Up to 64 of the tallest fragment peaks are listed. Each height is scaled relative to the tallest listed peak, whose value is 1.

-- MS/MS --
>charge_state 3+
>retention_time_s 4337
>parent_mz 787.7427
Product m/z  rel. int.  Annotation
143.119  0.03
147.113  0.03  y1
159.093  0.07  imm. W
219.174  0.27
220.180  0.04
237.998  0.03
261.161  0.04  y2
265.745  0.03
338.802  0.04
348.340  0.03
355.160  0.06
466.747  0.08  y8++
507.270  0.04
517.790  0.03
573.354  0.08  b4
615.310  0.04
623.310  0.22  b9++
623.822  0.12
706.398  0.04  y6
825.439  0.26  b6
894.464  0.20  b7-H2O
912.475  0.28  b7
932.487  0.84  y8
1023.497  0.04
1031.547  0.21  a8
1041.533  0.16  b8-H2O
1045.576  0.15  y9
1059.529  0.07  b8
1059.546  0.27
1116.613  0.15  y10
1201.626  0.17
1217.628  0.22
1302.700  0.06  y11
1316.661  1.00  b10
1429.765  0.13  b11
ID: [+57.0215]-RFLVHDSFWALPEQFLGNK (likely, 70%); or something else (unlikely, 30%)
Measured neutral mass: 2360.206 Da

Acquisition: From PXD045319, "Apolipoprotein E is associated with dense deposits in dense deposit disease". The sample analysed here came from Homo sapiens. Experimental condition: material: laser-microdissected glomeruli (FFPE kidney biopsy); clinical group: dense deposit disease. The proteins underwent trypsin digestion.